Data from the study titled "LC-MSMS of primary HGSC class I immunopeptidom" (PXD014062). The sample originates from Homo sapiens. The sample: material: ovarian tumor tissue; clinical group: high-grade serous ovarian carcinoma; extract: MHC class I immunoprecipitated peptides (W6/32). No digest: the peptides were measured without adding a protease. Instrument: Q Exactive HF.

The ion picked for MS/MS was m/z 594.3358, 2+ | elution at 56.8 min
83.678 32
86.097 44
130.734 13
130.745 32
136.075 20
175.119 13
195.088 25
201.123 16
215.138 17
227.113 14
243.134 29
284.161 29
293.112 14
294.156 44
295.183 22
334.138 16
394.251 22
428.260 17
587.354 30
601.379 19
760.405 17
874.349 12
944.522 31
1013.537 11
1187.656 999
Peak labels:
- 86.097: imm. L/I
- 175.119: y1
- 227.113: b2-NH3
- 428.260: y4
- 760.405: b7
- 944.522: y9
- 1013.537: b10
- 1187.656: precursor
Match: SRAGLQFPVGR
Estimated confidence: very likely
Next best: nothing close
Modified residues: none
Formula: C52H86N18O14
Cleavages seen: 3 of 10
Residues whose order the peaks leave open: S1-R2, A3-F7, P8-G10